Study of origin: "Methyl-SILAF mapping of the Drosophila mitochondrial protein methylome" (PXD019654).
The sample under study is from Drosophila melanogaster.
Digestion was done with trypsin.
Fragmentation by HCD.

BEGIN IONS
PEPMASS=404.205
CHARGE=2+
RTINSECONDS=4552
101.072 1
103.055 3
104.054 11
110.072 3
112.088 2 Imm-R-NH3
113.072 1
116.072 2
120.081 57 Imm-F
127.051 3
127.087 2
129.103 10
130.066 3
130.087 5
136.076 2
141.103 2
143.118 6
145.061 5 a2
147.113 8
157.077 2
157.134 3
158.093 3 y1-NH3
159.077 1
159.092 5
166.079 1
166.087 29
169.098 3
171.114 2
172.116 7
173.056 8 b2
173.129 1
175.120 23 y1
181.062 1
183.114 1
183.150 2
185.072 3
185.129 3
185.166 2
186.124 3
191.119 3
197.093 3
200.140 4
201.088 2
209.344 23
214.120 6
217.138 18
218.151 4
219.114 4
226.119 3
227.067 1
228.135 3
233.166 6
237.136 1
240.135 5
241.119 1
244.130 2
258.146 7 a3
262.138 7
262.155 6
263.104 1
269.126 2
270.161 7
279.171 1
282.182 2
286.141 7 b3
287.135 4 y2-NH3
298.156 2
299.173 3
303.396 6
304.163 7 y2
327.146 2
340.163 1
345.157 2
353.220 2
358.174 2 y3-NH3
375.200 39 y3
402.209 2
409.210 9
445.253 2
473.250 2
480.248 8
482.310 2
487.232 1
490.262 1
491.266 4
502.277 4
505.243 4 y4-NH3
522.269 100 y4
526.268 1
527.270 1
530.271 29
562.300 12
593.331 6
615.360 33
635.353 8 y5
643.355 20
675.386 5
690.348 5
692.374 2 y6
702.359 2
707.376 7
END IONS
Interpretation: DGLFAER
Match probability: 99%
Calculated monoisotopic mass: 806.3923 Da; Backbone bonds with an ion: 6 of 6; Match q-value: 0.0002; Source protein: Protoporphyrinogen oxidase (Ppox, Q9U8D0); Observed mass: 806.395 Da